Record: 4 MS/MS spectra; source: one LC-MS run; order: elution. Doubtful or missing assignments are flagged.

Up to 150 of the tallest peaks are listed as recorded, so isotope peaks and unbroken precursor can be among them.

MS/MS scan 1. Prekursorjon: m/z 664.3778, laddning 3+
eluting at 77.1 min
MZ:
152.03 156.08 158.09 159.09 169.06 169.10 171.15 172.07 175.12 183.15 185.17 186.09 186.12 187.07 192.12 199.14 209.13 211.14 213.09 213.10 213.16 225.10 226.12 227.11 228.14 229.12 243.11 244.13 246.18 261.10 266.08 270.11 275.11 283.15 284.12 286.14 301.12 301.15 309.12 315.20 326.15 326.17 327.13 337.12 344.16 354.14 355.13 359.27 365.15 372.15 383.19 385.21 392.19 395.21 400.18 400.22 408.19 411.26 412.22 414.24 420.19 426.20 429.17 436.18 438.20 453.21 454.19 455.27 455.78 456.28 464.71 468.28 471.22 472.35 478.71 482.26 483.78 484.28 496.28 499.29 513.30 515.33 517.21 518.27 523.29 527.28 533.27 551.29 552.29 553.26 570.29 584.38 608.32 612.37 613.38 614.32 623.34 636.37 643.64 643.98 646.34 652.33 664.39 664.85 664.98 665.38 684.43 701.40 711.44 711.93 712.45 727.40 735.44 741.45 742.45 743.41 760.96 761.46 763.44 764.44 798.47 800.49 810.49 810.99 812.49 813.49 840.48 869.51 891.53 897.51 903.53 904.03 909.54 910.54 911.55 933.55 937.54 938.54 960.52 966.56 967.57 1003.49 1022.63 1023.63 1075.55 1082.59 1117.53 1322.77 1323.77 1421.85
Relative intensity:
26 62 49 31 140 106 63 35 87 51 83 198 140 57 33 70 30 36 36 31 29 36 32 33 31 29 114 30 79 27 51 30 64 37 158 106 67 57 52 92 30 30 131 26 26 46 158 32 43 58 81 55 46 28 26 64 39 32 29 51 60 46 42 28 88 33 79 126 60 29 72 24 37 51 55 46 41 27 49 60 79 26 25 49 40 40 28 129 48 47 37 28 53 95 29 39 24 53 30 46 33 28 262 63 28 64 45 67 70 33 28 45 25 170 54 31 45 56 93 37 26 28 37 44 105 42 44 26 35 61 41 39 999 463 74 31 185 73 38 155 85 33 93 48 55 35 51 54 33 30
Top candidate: ANGEVVVDK[+57.0215]IPAGPDLIVK (likely); or ANGEVVVD[+57.0215]KIPAGPDLIVK (unlikely)
The doubt is over which residue is modified.
Observed mass: 1990.112 Da
Peak annotations (best match): 246.18 -> y2; 359.27 -> y3; 472.35 -> y4; 684.43 -> y6; 741.45 -> y7; 812.49 -> y8; 909.54 -> y9; 455.27 -> y9 2+; 1022.63 -> y10; 1322.77 -> y12; 1421.85 -> y13; 760.96 -> y14 2+; 810.49 -> y15 2+; 903.53 -> y17 2+; 186.09 -> b2; 243.11 -> b3; 372.15 -> b4; 471.22 -> b5; 570.29 -> b6; 1082.59 -> b10; 891.53 -> y9-H2O; 169.06 -> b2-NH3; 225.10 -> b3-H2O; 354.14 -> b4-H2O; 355.13 -> b4-NH3; 453.21 -> b5-H2O; 454.19 -> b5-NH3; 553.26 -> b6-NH3; 652.33 -> b7-NH3; 158.09 -> a2; 344.16 -> a4; 226.12 -> int. PAG; 270.11 -> int. GPD; 286.14 -> int. GEV; 301.12 -> int. NGE; 326.17 -> int. PDL; 383.19 -> int. GPDL; 385.21 -> int. GEVV; 400.18 -> int. NGEV; 400.22 -> int. VDK[+57.0215]; 414.24 -> int. DK[+57.0215]I; 438.20 -> int. PAGPD; 499.29 -> int. VVDK[+57.0215]; 513.30 -> int. VDK[+57.0215]I; 455.78 -> y9 2+ iso1; 742.45 -> y7 iso1; 761.46 -> y14 2+ iso1; 810.99 -> y15 2+ iso1; 813.49 -> y8 iso1; 904.03 -> y17 2+ iso1; 910.54 -> y9 iso1; 911.55 -> y9 iso2; 1023.63 -> y10 iso1; 1323.77 -> y12 iso1

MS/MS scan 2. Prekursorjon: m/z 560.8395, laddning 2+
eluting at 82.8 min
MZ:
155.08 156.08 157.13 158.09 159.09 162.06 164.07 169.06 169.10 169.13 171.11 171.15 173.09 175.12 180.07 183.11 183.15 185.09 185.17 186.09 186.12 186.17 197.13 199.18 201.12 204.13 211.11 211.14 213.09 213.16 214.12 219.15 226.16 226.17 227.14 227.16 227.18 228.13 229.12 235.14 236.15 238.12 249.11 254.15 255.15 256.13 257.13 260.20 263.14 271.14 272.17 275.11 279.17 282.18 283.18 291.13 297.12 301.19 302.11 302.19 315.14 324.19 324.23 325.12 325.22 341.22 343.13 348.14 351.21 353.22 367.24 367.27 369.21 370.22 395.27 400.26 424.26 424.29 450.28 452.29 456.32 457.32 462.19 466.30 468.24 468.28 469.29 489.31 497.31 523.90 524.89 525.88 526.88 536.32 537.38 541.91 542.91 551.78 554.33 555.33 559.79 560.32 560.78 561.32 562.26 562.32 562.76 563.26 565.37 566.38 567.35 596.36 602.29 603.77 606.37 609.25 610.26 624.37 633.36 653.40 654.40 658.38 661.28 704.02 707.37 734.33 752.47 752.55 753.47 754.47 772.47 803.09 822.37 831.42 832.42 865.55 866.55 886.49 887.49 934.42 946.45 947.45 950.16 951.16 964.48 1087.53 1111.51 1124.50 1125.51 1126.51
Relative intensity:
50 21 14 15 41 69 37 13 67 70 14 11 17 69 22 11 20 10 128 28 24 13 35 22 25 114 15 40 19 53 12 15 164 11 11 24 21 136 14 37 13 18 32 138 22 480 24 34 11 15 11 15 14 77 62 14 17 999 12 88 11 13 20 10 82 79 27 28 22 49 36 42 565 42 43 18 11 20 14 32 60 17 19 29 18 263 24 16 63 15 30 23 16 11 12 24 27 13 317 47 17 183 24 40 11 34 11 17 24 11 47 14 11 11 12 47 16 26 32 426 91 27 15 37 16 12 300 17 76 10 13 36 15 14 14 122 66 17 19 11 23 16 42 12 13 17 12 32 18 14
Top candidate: [+27.9949]-NILVVGPVPGK (probable)
Precursor mass error: -0.7 ppm
Protein match: Cytochrome f (petA, P23577)
Observed mass: 1119.664 Da
Peak annotations: 204.13 -> y2; 301.19 -> y3; 400.26 -> y4; 497.31 -> y5; 554.33 -> y6; 653.40 -> y7; 752.47 -> y8; 865.55 -> y9; 256.13 -> b2; 369.21 -> b3; 468.28 -> b4; 567.35 -> b5; 624.37 -> b6; 186.12 -> y2-H2O; 283.18 -> y3-H2O; 238.12 -> b2-H2O; 351.21 -> b3-H2O; 450.28 -> b4-H2O; 606.37 -> b6-H2O; 228.13 -> a2; 341.22 -> a3; 155.08 -> int. GP; 169.13 -> int. PV-CO; 185.17 -> int. LV-CO; 197.13 -> int. PV; 199.18 -> int. IL-CO; 213.16 -> int. LV; 227.18 -> int. IL; 254.15 -> int. VGP; 353.22 -> int. VVGP; 186.17 -> int. LV-CO iso1; 255.15 -> int. VGP iso1; 257.13 -> b2 iso1; 302.19 -> y3 iso1; 370.22 -> b3 iso1; 469.29 -> b4 iso1; 555.33 -> y6 iso1; 654.40 -> y7 iso1; 753.47 -> y8 iso1; 754.47 -> y8 iso2; 866.55 -> y9 iso1

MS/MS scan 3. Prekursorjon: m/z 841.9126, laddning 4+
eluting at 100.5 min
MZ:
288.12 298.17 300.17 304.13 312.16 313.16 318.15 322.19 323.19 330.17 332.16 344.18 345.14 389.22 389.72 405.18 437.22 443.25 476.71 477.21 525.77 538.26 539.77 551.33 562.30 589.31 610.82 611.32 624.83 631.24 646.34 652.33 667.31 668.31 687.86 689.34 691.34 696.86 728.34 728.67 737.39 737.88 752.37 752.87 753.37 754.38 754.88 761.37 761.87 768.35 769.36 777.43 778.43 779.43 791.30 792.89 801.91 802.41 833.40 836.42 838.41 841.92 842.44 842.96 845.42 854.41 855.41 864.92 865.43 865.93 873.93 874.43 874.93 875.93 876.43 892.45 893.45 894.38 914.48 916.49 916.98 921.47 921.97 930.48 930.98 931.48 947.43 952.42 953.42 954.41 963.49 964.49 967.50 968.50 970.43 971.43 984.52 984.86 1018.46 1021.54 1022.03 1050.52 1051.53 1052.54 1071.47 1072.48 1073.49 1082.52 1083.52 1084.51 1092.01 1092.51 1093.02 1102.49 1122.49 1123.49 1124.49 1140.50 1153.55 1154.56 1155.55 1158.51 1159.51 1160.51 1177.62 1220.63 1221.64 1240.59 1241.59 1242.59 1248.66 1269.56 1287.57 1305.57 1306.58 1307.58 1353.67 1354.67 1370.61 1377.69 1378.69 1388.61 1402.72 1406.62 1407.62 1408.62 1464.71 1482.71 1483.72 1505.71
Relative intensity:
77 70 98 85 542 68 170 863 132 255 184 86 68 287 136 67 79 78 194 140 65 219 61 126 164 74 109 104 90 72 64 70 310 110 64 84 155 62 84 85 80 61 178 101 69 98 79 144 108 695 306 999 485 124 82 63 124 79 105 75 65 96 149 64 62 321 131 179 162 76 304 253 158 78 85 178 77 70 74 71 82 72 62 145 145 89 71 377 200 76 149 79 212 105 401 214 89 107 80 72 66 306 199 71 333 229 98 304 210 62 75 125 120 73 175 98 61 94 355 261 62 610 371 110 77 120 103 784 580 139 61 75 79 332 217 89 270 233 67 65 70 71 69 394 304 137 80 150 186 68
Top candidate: GPAPLSLALAHC[+57.0215]DVAESGLVTFSTW[+15.9949]TETDFR (probable)
Precursor mass error: +3.9 ppm
Protein match: Cytochrome b6-f complex iron-sulfur subunit, chloroplastic (petC, P49728)
Observed mass: 3363.621 Da
Peak annotations: 322.19 -> y2; 437.22 -> y3; 538.26 -> y4; 667.31 -> y5; 768.35 -> y6; 970.43 -> y7; 1071.47 -> y8; 1158.51 -> y9; 1305.57 -> y10; 1406.62 -> y11; 1505.71 -> y12; 838.41 -> y14 2+; 652.33 -> b13 2+; 1402.72 -> b14; 737.39 -> b15 2+; 801.91 -> b16 2+; 845.42 -> b17 2+; 873.93 -> b18 2+; 930.48 -> b19 2+; 1464.71 -> b28 2+; 952.42 -> y7-H2O; 476.71 -> y7-H2O 2+; 1140.50 -> y9-H2O; 1287.57 -> y10-H2O; 1388.61 -> y11-H2O; 792.89 -> b16-H2O 2+; 836.42 -> b17-H2O 2+; 864.92 -> b18-H2O 2+; 921.47 -> b19-H2O 2+; 1021.54 -> b21-H2O 2+; 841.92 -> precursor 4+; 288.12 -> int. AES; 298.17 -> int. PLS; 304.13 -> int. TW[+15.9949]; 345.14 -> int. AESG; 405.18 -> int. TW[+15.9949]T; 323.19 -> y2 iso1; 477.21 -> y7-H2O 2+ iso1; 668.31 -> y5 iso1; 737.88 -> b15 2+ iso1; 769.36 -> y6 iso1; 802.41 -> b16 2+ iso1; 865.43 -> b18-H2O 2+ iso1; 865.93 -> b18-H2O 2+ iso2; 874.43 -> b18 2+ iso1; 874.93 -> b18 2+ iso2; 921.97 -> b19-H2O 2+ iso1; 930.98 -> b19 2+ iso1; 931.48 -> b19 2+ iso2; 953.42 -> y7-H2O iso1; 954.41 -> y7-H2O iso2; 971.43 -> y7 iso1; 1072.48 -> y8 iso1; 1073.49 -> y8 iso2; 1159.51 -> y9 iso1; 1160.51 -> y9 iso2; 1306.58 -> y10 iso1; 1307.58 -> y10 iso2; 1407.62 -> y11 iso1; 1408.62 -> y11 iso2

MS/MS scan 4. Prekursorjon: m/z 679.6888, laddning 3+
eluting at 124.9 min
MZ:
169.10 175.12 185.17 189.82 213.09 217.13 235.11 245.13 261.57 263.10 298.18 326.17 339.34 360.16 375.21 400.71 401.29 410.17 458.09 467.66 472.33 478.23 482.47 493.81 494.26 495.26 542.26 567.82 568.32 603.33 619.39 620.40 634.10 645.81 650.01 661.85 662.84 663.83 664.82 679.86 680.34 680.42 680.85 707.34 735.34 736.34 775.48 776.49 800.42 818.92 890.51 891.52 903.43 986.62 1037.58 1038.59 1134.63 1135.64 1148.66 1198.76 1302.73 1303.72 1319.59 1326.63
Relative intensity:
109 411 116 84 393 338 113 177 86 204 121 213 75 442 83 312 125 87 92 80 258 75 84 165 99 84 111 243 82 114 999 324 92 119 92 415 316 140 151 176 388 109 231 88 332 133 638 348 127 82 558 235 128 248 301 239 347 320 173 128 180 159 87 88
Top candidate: FDFPDIPAPFN[+0.9840]GVFAILR (confident)
Precursor mass error: +1.9 ppm
Protein match: Phytoene dehydrogenase (PDS, Q6J213)
Observed mass: 2036.045 Da
Peak annotations: 175.12 -> y1; 401.29 -> y3; 472.33 -> y4; 619.39 -> y5; 775.48 -> y7; 890.51 -> y8; 1037.58 -> y9; 1134.63 -> y10; 567.82 -> y10 2+; 1302.73 -> y12; 263.10 -> b2; 410.17 -> b3; 735.34 -> b6; 903.43 -> b8; 1319.59 -> b12; 235.11 -> a2; 707.34 -> a6; 169.10 -> int. PA; 213.09 -> int. PD; 217.13 -> int. FP-CO; 245.13 -> int. FP; 326.17 -> int. PDI; 360.16 -> int. DFP; 375.21 -> int. GVFA; 494.26 -> int. PDIPA; 568.32 -> y10 2+ iso1; 620.40 -> y5 iso1; 736.34 -> b6 iso1; 776.49 -> y7 iso1; 891.52 -> y8 iso1; 1038.59 -> y9 iso1; 1135.64 -> y10 iso1

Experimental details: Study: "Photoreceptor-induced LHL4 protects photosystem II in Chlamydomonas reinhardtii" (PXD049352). This one is from Chlamydomonas reinhardtii. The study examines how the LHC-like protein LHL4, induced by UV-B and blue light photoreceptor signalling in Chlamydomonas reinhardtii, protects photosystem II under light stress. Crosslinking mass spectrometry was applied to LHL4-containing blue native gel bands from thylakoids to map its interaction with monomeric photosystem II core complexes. Mildly lysed cells crosslinked with DMTMM, thylakoids purified and separated by BN-PAGE; LHL4 bands excised, re-crosslinked, in-gel digested; 180 min LC gradient, Orbitrap Exploris 480, stepped HCD, charge 3-8. The peptides result from digestion with trypsin. Acquisition was done on Orbitrap Exploris 480.